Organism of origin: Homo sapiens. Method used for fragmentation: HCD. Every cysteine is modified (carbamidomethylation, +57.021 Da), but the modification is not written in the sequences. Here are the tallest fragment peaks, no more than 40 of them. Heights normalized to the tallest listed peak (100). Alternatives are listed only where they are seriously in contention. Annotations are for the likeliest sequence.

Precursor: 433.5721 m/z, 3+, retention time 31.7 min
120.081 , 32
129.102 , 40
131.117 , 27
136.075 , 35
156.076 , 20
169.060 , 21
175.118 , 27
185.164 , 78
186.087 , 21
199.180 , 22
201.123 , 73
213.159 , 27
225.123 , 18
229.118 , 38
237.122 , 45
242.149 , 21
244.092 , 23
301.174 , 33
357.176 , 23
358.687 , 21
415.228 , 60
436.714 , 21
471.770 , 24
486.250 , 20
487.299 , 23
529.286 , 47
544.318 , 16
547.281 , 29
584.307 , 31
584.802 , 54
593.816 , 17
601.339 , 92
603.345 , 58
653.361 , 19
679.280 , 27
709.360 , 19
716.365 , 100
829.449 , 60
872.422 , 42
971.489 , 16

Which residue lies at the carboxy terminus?
Arginine, symbol R.

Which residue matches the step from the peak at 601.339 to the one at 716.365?
The separation is 115.026, consistent with asparagine (N) with deamidation at residue mass 115.027.

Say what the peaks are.
y1+ 175.118 | int(DI-CO) 201.123 | b2-NH3+ 225.123 | int(DI) 229.118 | b2+ 242.149 | int(QD) 244.092 | y6++ 301.174 | b3+ 357.176 | y7++ 358.687 | y8++ 415.228 | y9++ 471.770 | y4+ 487.299 | y10++ 529.286 | y5+ 544.318 | y6-NH3+ 584.307 | y11-NH3++ 584.802 | y6+ 601.339 | y7+ 716.365 | y8+ 829.449

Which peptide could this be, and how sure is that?
IQDILN[Deamidated]GGPSKR
Reliability: 99%

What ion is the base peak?
Assignment for m/z 716.365: y7+, i.e. the last 7 residues (NGGPSKR), charge 1+.